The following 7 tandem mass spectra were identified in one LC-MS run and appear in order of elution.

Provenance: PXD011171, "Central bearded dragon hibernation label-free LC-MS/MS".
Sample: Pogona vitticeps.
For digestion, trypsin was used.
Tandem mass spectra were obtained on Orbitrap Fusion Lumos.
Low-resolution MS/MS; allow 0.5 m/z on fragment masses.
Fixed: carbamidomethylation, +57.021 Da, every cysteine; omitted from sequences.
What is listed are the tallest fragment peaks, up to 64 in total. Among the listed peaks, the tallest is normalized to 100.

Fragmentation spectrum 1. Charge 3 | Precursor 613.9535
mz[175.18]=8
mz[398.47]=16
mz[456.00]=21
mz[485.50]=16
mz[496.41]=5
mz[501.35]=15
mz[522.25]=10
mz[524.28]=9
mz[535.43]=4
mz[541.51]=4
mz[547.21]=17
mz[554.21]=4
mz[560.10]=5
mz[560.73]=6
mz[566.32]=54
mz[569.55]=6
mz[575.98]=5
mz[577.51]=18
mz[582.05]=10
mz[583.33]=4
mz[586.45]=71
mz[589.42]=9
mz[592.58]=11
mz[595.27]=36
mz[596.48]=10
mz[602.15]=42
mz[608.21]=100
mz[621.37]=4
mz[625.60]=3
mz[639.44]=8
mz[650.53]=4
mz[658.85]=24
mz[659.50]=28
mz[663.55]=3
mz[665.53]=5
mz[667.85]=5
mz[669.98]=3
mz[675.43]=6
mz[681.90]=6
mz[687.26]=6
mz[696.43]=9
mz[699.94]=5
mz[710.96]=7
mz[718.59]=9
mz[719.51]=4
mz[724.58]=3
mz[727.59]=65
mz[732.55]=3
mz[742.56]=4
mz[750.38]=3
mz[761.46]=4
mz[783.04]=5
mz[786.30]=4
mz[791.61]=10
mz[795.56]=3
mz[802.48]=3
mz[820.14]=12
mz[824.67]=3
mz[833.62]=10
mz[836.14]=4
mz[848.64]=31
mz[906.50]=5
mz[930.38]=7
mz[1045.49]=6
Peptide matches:
1. GSGGQHYNEDRHVVER (99%)
Precursor mass error: -1.2 ppm
Matched intensity: 58%
Bond coverage: 12 of 15
Protein's organism: Pogona vitticeps
Observed mass: 1838.839 Da
Ion assignments:
mz[175.18]=8 <y1>
mz[398.47]=16 <y6^2>
mz[456.00]=21 <y7^2>
mz[485.50]=16 <y11^3>
mz[496.41]=5 <none>
mz[501.35]=15 <none>
mz[522.25]=10 <none>
mz[524.28]=9 <b6>
mz[535.43]=4 <none>
mz[541.51]=4 <none>
mz[547.21]=17 <y13^3>
mz[554.21]=4 <none>
mz[560.10]=5 <none>
mz[560.73]=6 <none>
mz[566.32]=54 <y14^3>
mz[569.55]=6 <none>
mz[575.98]=5 <none>
mz[577.51]=18 <y9^2>
mz[582.05]=10 <none>
mz[583.33]=4 <none>
mz[586.45]=71 <none>
mz[589.42]=9 <none>
mz[592.58]=11 <none>
mz[595.27]=36 <y15^3>
mz[596.48]=10 <none>
mz[602.15]=42 <none>
mz[608.21]=100 <precursor-H2O^3>
mz[621.37]=4 <y5-H2O>
mz[625.60]=3 <none>
mz[639.44]=8 <y5>
mz[650.53]=4 <none>
mz[658.85]=24 <y10^2>
mz[659.50]=28 <none>
mz[663.55]=3 <none>
mz[665.53]=5 <none>
mz[667.85]=5 <none>
mz[669.98]=3 <b12^2>
mz[675.43]=6 <none>
mz[681.90]=6 <none>
mz[687.26]=6 <b7>
mz[696.43]=9 <none>
mz[699.94]=5 <none>
mz[710.96]=7 <none>
mz[718.59]=9 <none>
mz[719.51]=4 <none>
mz[724.58]=3 <none>
mz[727.59]=65 <y11^2>
mz[732.55]=3 <none>
mz[742.56]=4 <none>
mz[750.38]=3 <none>
mz[761.46]=4 <none>
mz[783.04]=5 <none>
mz[786.30]=4 <none>
mz[791.61]=10 <y12^2>
mz[795.56]=3 <y6>
mz[802.48]=3 <none>
mz[820.14]=12 <y13^2>
mz[824.67]=3 <none>
mz[833.62]=10 <b15^2>
mz[836.14]=4 <none>
mz[848.64]=31 <y14^2>
mz[906.50]=5 <none>
mz[930.38]=7 <b9>
mz[1045.49]=6 <b10>

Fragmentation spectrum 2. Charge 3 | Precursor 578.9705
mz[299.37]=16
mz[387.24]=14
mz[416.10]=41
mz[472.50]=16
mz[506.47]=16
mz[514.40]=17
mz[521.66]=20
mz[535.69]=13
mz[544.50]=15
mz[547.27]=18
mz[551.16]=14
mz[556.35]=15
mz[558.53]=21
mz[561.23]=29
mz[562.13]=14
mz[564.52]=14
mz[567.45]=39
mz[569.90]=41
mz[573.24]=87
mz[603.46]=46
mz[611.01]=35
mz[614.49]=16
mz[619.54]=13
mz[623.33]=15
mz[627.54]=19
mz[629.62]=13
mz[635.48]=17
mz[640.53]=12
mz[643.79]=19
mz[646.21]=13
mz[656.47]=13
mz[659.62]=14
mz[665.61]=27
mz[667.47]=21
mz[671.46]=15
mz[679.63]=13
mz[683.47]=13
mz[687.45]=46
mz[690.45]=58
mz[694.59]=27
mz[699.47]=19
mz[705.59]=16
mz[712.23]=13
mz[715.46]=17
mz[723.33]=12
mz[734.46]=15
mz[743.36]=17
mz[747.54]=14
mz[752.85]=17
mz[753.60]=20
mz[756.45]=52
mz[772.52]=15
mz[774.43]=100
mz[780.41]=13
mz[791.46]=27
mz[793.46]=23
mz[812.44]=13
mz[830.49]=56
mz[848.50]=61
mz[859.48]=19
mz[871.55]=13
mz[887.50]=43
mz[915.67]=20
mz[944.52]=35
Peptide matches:
1. RVQSTDSLGTSGSLQAK (90%)
Precursor mass error: -0.6 ppm
Matched intensity: 35%
Bond coverage: 6 of 16
Protein's organism: Pogona vitticeps
Observed mass: 1733.890 Da
Ion assignments:
mz[299.37]=16 <none>
mz[387.24]=14 <none>
mz[416.10]=41 <none>
mz[472.50]=16 <none>
mz[506.47]=16 <none>
mz[514.40]=17 <none>
mz[521.66]=20 <none>
mz[535.69]=13 <none>
mz[544.50]=15 <none>
mz[547.27]=18 <none>
mz[551.16]=14 <none>
mz[556.35]=15 <none>
mz[558.53]=21 <none>
mz[561.23]=29 <none>
mz[562.13]=14 <none>
mz[564.52]=14 <none>
mz[567.45]=39 <none>
mz[569.90]=41 <none>
mz[573.24]=87 <precursor-H2O^3>
mz[603.46]=46 <y6>
mz[611.01]=35 <none>
mz[614.49]=16 <none>
mz[619.54]=13 <none>
mz[623.33]=15 <none>
mz[627.54]=19 <none>
mz[629.62]=13 <none>
mz[635.48]=17 <none>
mz[640.53]=12 <none>
mz[643.79]=19 <none>
mz[646.21]=13 <none>
mz[656.47]=13 <none>
mz[659.62]=14 <none>
mz[665.61]=27 <none>
mz[667.47]=21 <none>
mz[671.46]=15 <none>
mz[679.63]=13 <none>
mz[683.47]=13 <none>
mz[687.45]=46 <b6>
mz[690.45]=58 <y7>
mz[694.59]=27 <none>
mz[699.47]=19 <none>
mz[705.59]=16 <none>
mz[712.23]=13 <none>
mz[715.46]=17 <none>
mz[723.33]=12 <none>
mz[734.46]=15 <none>
mz[743.36]=17 <none>
mz[747.54]=14 <none>
mz[752.85]=17 <none>
mz[753.60]=20 <none>
mz[756.45]=52 <b7-H2O>
mz[772.52]=15 <none>
mz[774.43]=100 <b7>
mz[780.41]=13 <none>
mz[791.46]=27 <y8>
mz[793.46]=23 <none>
mz[812.44]=13 <none>
mz[830.49]=56 <none>
mz[848.50]=61 <y9>
mz[859.48]=19 <none>
mz[871.55]=13 <none>
mz[887.50]=43 <b8>
mz[915.67]=20 <none>
mz[944.52]=35 <b9>

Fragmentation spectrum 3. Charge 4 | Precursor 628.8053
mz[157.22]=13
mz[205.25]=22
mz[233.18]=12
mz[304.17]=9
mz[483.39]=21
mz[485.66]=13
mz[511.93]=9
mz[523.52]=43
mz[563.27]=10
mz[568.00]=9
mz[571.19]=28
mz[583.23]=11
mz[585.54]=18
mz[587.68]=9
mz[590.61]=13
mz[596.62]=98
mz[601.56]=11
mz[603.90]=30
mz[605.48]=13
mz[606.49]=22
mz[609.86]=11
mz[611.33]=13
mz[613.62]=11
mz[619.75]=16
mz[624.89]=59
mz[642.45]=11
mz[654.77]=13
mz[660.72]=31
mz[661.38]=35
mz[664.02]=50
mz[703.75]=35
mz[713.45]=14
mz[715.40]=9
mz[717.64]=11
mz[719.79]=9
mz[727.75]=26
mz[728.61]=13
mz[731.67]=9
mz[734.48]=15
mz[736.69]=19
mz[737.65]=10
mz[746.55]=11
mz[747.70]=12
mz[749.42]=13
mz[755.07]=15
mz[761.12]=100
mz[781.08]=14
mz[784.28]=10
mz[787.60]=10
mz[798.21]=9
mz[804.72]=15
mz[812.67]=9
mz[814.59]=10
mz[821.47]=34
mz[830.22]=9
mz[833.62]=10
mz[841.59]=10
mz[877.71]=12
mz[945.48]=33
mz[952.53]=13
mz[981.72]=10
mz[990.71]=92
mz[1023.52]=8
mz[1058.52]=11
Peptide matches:
1. TMATKPEADIKDSTAMSESQKSR (99%)
Precursor mass error: -1.0 ppm
Matched intensity: 45%
Bond coverage: 14 of 22
Protein's organism: Pogona vitticeps
Observed mass: 2511.192 Da
Ion assignments:
mz[157.22]=13 <y1-H2O>
mz[205.25]=22 <none>
mz[233.18]=12 <b2>
mz[304.17]=9 <b3>
mz[483.39]=21 <none>
mz[485.66]=13 <none>
mz[511.93]=9 <none>
mz[523.52]=43 <y14^3>
mz[563.27]=10 <none>
mz[568.00]=9 <none>
mz[571.19]=28 <none>
mz[583.23]=11 <none>
mz[585.54]=18 <none>
mz[587.68]=9 <none>
mz[590.61]=13 <none>
mz[596.62]=98 <none>
mz[601.56]=11 <none>
mz[603.90]=30 <none>
mz[605.48]=13 <y5>
mz[606.49]=22 <y11^2>
mz[609.86]=11 <none>
mz[611.33]=13 <none>
mz[613.62]=11 <none>
mz[619.75]=16 <none>
mz[624.89]=59 <none>
mz[642.45]=11 <none>
mz[654.77]=13 <none>
mz[660.72]=31 <y18^3>
mz[661.38]=35 <none>
mz[664.02]=50 <y12^2>
mz[703.75]=35 <y19^3>
mz[713.45]=14 <none>
mz[715.40]=9 <none>
mz[717.64]=11 <none>
mz[719.79]=9 <none>
mz[727.75]=26 <y13^2>
mz[728.61]=13 <none>
mz[731.67]=9 <none>
mz[734.48]=15 <y6>
mz[736.69]=19 <none>
mz[737.65]=10 <none>
mz[746.55]=11 <none>
mz[747.70]=12 <none>
mz[749.42]=13 <none>
mz[755.07]=15 <none>
mz[761.12]=100 <y21^3>
mz[781.08]=14 <b15^2>
mz[784.28]=10 <none>
mz[787.60]=10 <none>
mz[798.21]=9 <none>
mz[804.72]=15 <none>
mz[812.67]=9 <none>
mz[814.59]=10 <none>
mz[821.47]=34 <y7>
mz[830.22]=9 <none>
mz[833.62]=10 <none>
mz[841.59]=10 <none>
mz[877.71]=12 <y16^2>
mz[945.48]=33 <b9>
mz[952.53]=13 <y8>
mz[981.72]=10 <none>
mz[990.71]=92 <y18^2>
mz[1023.52]=8 <y9>
mz[1058.52]=11 <b10>

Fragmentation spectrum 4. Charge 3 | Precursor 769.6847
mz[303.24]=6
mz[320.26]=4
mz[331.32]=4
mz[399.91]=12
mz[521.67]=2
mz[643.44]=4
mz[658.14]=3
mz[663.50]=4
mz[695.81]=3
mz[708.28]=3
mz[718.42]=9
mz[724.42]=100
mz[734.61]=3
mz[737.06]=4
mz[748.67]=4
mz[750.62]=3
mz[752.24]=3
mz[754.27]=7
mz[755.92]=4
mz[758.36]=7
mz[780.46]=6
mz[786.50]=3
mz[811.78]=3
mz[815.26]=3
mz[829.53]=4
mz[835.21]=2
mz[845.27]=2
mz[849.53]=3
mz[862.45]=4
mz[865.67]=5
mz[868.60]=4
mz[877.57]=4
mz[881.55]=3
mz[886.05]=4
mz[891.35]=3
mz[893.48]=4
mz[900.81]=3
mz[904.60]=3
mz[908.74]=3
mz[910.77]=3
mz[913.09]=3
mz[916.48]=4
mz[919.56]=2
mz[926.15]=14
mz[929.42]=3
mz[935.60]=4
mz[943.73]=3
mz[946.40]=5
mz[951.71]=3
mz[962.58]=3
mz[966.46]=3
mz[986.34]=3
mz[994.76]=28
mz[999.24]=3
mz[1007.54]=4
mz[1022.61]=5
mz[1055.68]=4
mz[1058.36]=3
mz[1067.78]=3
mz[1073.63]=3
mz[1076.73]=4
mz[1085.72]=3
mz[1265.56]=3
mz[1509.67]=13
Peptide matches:
1. YRPAYELENEEDERNSRH (99%)
Precursor mass error: +0.5 ppm
Matched intensity: 24%
Bond coverage: 6 of 17
Protein's organism: Pogona vitticeps
Observed mass: 2306.032 Da
Ion assignments:
mz[303.24]=6 <b2-NH3>
mz[320.26]=4 <b2>
mz[331.32]=4 <none>
mz[399.91]=12 <y6^2>
mz[521.67]=2 <none>
mz[643.44]=4 <y10^2>
mz[658.14]=3 <none>
mz[663.50]=4 <none>
mz[695.81]=3 <none>
mz[708.28]=3 <none>
mz[718.42]=9 <b17^3>
mz[724.42]=100 <none>
mz[734.61]=3 <none>
mz[737.06]=4 <none>
mz[748.67]=4 <none>
mz[750.62]=3 <none>
mz[752.24]=3 <none>
mz[754.27]=7 <none>
mz[755.92]=4 <none>
mz[758.36]=7 <none>
mz[780.46]=6 <none>
mz[786.50]=3 <none>
mz[811.78]=3 <none>
mz[815.26]=3 <none>
mz[829.53]=4 <none>
mz[835.21]=2 <none>
mz[845.27]=2 <none>
mz[849.53]=3 <none>
mz[862.45]=4 <none>
mz[865.67]=5 <none>
mz[868.60]=4 <none>
mz[877.57]=4 <none>
mz[881.55]=3 <none>
mz[886.05]=4 <none>
mz[891.35]=3 <none>
mz[893.48]=4 <b7>
mz[900.81]=3 <none>
mz[904.60]=3 <none>
mz[908.74]=3 <none>
mz[910.77]=3 <none>
mz[913.09]=3 <none>
mz[916.48]=4 <none>
mz[919.56]=2 <none>
mz[926.15]=14 <none>
mz[929.42]=3 <none>
mz[935.60]=4 <none>
mz[943.73]=3 <none>
mz[946.40]=5 <none>
mz[951.71]=3 <none>
mz[962.58]=3 <none>
mz[966.46]=3 <none>
mz[986.34]=3 <none>
mz[994.76]=28 <y16^2>
mz[999.24]=3 <none>
mz[1007.54]=4 <none>
mz[1022.61]=5 <b8>
mz[1055.68]=4 <none>
mz[1058.36]=3 <none>
mz[1067.78]=3 <none>
mz[1073.63]=3 <none>
mz[1076.73]=4 <b17^2>
mz[1085.72]=3 <none>
mz[1265.56]=3 <b10>
mz[1509.67]=13 <b12>

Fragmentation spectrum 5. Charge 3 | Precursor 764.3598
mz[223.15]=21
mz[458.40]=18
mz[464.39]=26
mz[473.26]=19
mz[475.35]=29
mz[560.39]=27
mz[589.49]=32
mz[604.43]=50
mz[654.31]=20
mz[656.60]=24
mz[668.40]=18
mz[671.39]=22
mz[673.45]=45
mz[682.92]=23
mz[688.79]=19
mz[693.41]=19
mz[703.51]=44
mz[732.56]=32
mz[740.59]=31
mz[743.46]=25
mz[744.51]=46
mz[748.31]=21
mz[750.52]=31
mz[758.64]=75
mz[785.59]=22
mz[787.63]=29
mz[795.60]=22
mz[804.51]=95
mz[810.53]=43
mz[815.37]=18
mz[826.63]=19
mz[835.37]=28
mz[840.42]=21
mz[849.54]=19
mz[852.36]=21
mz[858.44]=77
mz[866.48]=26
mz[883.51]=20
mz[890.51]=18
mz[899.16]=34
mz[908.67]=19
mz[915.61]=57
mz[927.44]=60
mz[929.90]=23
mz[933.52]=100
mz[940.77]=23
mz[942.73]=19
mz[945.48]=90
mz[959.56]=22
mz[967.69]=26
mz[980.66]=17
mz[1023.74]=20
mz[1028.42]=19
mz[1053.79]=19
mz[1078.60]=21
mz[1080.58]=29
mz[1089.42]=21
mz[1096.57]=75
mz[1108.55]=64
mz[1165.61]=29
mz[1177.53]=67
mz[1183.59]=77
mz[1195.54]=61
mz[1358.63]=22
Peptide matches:
1. TTRSPEADSYSYETVEQVTK (99%)
Precursor mass error: -1.1 ppm
Matched intensity: 56%
Bond coverage: 11 of 19
Protein's organism: Pogona vitticeps
Observed mass: 2290.058 Da
Ion assignments:
mz[223.15]=21 <none>
mz[458.40]=18 <none>
mz[464.39]=26 <none>
mz[473.26]=19 <b9^2>
mz[475.35]=29 <y4>
mz[560.39]=27 <none>
mz[589.49]=32 <b11-H2O^2>
mz[604.43]=50 <y5>
mz[654.31]=20 <b6-H2O>
mz[656.60]=24 <none>
mz[668.40]=18 <none>
mz[671.39]=22 <none>
mz[673.45]=45 <none>
mz[682.92]=23 <none>
mz[688.79]=19 <none>
mz[693.41]=19 <none>
mz[703.51]=44 <y6>
mz[732.56]=32 <none>
mz[740.59]=31 <none>
mz[743.46]=25 <b7>
mz[744.51]=46 <b13^2>
mz[748.31]=21 <none>
mz[750.52]=31 <none>
mz[758.64]=75 <precursor-H2O^3>
mz[785.59]=22 <none>
mz[787.63]=29 <none>
mz[795.60]=22 <none>
mz[804.51]=95 <y7>
mz[810.53]=43 <y14^2>
mz[815.37]=18 <none>
mz[826.63]=19 <none>
mz[835.37]=28 <none>
mz[840.42]=21 <b8-H2O>
mz[849.54]=19 <none>
mz[852.36]=21 <none>
mz[858.44]=77 <b8>
mz[866.48]=26 <none>
mz[883.51]=20 <none>
mz[890.51]=18 <none>
mz[899.16]=34 <none>
mz[908.67]=19 <none>
mz[915.61]=57 <none>
mz[927.44]=60 <b9-H2O>
mz[929.90]=23 <none>
mz[933.52]=100 <y8>
mz[940.77]=23 <none>
mz[942.73]=19 <none>
mz[945.48]=90 <b9>
mz[959.56]=22 <none>
mz[967.69]=26 <none>
mz[980.66]=17 <none>
mz[1023.74]=20 <none>
mz[1028.42]=19 <none>
mz[1053.79]=19 <none>
mz[1078.60]=21 <y9-H2O>
mz[1080.58]=29 <none>
mz[1089.42]=21 <none>
mz[1096.57]=75 <y9>
mz[1108.55]=64 <b10>
mz[1165.61]=29 <y10-H2O>
mz[1177.53]=67 <b11-H2O>
mz[1183.59]=77 <y10>
mz[1195.54]=61 <b11>
mz[1358.63]=22 <b12>

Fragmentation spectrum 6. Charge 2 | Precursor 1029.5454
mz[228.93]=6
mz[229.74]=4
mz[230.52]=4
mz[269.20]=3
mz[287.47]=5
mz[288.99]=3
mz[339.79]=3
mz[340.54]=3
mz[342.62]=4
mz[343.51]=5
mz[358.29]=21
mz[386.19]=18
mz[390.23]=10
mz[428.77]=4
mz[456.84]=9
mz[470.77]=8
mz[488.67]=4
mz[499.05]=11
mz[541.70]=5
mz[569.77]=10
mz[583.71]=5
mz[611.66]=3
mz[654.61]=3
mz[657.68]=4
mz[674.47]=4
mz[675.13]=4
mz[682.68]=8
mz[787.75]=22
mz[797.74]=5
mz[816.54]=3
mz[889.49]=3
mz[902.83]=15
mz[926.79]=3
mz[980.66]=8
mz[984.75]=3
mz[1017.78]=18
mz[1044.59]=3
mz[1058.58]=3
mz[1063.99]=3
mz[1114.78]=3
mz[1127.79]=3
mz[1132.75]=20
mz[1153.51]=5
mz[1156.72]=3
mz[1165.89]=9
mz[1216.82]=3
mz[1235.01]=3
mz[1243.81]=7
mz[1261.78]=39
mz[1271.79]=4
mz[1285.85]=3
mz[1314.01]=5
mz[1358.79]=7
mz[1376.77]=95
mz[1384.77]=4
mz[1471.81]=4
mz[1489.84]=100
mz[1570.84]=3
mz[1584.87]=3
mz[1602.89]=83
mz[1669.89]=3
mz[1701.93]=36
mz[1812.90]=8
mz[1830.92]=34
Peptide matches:
1. VKEVLLDEDDDLWVTLR (99%)
Precursor mass error: +4.0 ppm
Matched intensity: 74%
Bond coverage: 13 of 16
Protein's organism: Pogona vitticeps
Observed mass: 2057.076 Da
Ion assignments:
mz[228.93]=6 <none>
mz[229.74]=4 <none>
mz[230.52]=4 <none>
mz[269.20]=3 <none>
mz[287.47]=5 <none>
mz[288.99]=3 <none>
mz[339.79]=3 <none>
mz[340.54]=3 <b3-NH3>
mz[342.62]=4 <none>
mz[343.51]=5 <none>
mz[358.29]=21 <none>
mz[386.19]=18 <none>
mz[390.23]=10 <none>
mz[428.77]=4 <none>
mz[456.84]=9 <none>
mz[470.77]=8 <none>
mz[488.67]=4 <y4>
mz[499.05]=11 <none>
mz[541.70]=5 <a5>
mz[569.77]=10 <b5>
mz[583.71]=5 <none>
mz[611.66]=3 <none>
mz[654.61]=3 <a6>
mz[657.68]=4 <y5-NH3>
mz[674.47]=4 <y5>
mz[675.13]=4 <none>
mz[682.68]=8 <b6>
mz[787.75]=22 <y6>
mz[797.74]=5 <b7>
mz[816.54]=3 <none>
mz[889.49]=3 <none>
mz[902.83]=15 <y7>
mz[926.79]=3 <b8>
mz[980.66]=8 <none>
mz[984.75]=3 <none>
mz[1017.78]=18 <y8>
mz[1044.59]=3 <none>
mz[1058.58]=3 <none>
mz[1063.99]=3 <none>
mz[1114.78]=3 <y9-H2O>
mz[1127.79]=3 <none>
mz[1132.75]=20 <y9>
mz[1153.51]=5 <none>
mz[1156.72]=3 <b10>
mz[1165.89]=9 <none>
mz[1216.82]=3 <none>
mz[1235.01]=3 <none>
mz[1243.81]=7 <none>
mz[1261.78]=39 <y10>
mz[1271.79]=4 <b11>
mz[1285.85]=3 <none>
mz[1314.01]=5 <none>
mz[1358.79]=7 <y11-H2O>
mz[1376.77]=95 <y11>
mz[1384.77]=4 <b12>
mz[1471.81]=4 <y12-H2O>
mz[1489.84]=100 <y12>
mz[1570.84]=3 <b13>
mz[1584.87]=3 <y13-H2O>
mz[1602.89]=83 <y13>
mz[1669.89]=3 <b14>
mz[1701.93]=36 <y14>
mz[1812.90]=8 <y15-H2O>
mz[1830.92]=34 <y15>

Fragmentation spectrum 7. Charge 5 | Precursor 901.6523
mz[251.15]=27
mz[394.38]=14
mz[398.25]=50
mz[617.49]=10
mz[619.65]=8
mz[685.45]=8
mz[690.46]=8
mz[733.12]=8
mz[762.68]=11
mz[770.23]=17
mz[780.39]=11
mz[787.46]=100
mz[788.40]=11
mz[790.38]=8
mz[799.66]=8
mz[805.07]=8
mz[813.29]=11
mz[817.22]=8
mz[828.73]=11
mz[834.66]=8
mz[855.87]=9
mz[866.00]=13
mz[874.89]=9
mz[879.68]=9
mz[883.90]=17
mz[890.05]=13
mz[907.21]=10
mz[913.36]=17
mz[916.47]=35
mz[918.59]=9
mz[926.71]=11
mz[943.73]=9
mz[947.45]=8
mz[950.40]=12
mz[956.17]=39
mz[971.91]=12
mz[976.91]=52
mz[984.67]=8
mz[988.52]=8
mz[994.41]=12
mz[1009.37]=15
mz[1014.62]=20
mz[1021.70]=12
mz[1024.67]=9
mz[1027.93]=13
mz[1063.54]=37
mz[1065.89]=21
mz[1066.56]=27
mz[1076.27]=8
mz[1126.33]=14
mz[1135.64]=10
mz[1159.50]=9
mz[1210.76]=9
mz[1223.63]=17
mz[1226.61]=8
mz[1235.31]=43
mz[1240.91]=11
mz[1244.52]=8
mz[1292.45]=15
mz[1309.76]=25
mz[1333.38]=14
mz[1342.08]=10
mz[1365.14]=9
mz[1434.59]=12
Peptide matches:
1. IHFPLATYAPVISAEKAYHEQLSVAEITNSCFEPANQMVK (90%)
Precursor mass error: +0.2 ppm
Matched intensity: 40%
Bond coverage: 13 of 39
Protein's organism: Pogona vitticeps
Observed mass: 4503.225 Da
Ion assignments:
mz[251.15]=27 <b2>
mz[394.38]=14 <y7^2>
mz[398.25]=50 <b3>
mz[617.49]=10 <none>
mz[619.65]=8 <none>
mz[685.45]=8 <none>
mz[690.46]=8 <y6>
mz[733.12]=8 <none>
mz[762.68]=11 <none>
mz[770.23]=17 <none>
mz[780.39]=11 <b7>
mz[787.46]=100 <y7>
mz[788.40]=11 <y7 M+1>
mz[790.38]=8 <none>
mz[799.66]=8 <none>
mz[805.07]=8 <none>
mz[813.29]=11 <none>
mz[817.22]=8 <none>
mz[828.73]=11 <none>
mz[834.66]=8 <none>
mz[855.87]=9 <none>
mz[866.00]=13 <none>
mz[874.89]=9 <none>
mz[879.68]=9 <none>
mz[883.90]=17 <none>
mz[890.05]=13 <none>
mz[907.21]=10 <none>
mz[913.36]=17 <none>
mz[916.47]=35 <y8>
mz[918.59]=9 <none>
mz[926.71]=11 <none>
mz[943.73]=9 <none>
mz[947.45]=8 <none>
mz[950.40]=12 <none>
mz[956.17]=39 <b26^3>
mz[971.91]=12 <none>
mz[976.91]=52 <none>
mz[984.67]=8 <none>
mz[988.52]=8 <none>
mz[994.41]=12 <none>
mz[1009.37]=15 <none>
mz[1014.62]=20 <b9>
mz[1021.70]=12 <none>
mz[1024.67]=9 <none>
mz[1027.93]=13 <none>
mz[1063.54]=37 <y9>
mz[1065.89]=21 <b29^3>
mz[1066.56]=27 <none>
mz[1076.27]=8 <none>
mz[1126.33]=14 <none>
mz[1135.64]=10 <none>
mz[1159.50]=9 <none>
mz[1210.76]=9 <b11>
mz[1223.63]=17 <y10>
mz[1226.61]=8 <none>
mz[1235.31]=43 <none>
mz[1240.91]=11 <b22^2>
mz[1244.52]=8 <none>
mz[1292.45]=15 <none>
mz[1309.76]=25 <none>
mz[1333.38]=14 <none>
mz[1342.08]=10 <none>
mz[1365.14]=9 <none>
mz[1434.59]=12 <none>